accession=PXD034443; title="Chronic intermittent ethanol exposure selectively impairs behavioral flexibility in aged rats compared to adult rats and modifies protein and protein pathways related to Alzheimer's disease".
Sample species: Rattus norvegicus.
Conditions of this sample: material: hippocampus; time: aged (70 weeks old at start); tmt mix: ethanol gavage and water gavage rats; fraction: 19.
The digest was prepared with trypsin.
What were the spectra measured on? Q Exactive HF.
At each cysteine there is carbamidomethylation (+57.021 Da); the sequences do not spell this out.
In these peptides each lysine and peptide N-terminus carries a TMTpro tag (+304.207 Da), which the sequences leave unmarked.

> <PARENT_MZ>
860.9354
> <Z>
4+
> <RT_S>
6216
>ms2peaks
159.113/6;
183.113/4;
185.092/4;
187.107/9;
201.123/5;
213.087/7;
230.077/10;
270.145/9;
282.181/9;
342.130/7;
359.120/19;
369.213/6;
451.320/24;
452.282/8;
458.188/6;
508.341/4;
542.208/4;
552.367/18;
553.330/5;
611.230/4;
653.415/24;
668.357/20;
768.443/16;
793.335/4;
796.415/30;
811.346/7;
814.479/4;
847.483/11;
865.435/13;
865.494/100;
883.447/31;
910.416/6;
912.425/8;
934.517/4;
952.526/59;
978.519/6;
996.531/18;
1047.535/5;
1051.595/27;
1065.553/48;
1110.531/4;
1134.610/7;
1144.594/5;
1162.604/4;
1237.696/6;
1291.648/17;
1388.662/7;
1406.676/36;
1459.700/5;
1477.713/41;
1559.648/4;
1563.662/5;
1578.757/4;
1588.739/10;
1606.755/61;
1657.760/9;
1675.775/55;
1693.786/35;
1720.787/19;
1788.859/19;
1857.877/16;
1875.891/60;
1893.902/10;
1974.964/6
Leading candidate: FTDQSLS(+79.97)PEDAESLSVLSVVSPDTTK
How sure: 98%
Modified residues: phosphorylation on S7
Explained intensity: 68%
Backbone bonds with an ion: 14 of 25
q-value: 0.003
Precursor neutral mass: 3439.712 Da
Fragment matches:
451.320,y1
552.367,y2
653.415,y3
768.443,y4
865.494,y5
952.526,y6
1051.595,y7
1237.696,y9
452.282,b1
553.330,b2
668.357,b3
796.415,b4
883.447,b5
996.531,b6
847.483,y5-H2O
934.517,y6-H2O
865.435,b5-H2O
978.519,b6-H2O
1065.553,b7-H3PO4
1162.604,b8-H3PO4
1291.648,b9-H3PO4
1406.676,b10-H3PO4
1477.713,b11-H3PO4
1606.755,b12-H3PO4
1693.786,b13-H3PO4
1893.902,b15-H3PO4
159.113,internal-SV-CO
183.113,internal-SL-H2O
185.092,internal-SP
187.107,internal-SV
201.123,internal-SL
213.087,internal-PD
342.130,internal-PED
542.208,internal-PEDAE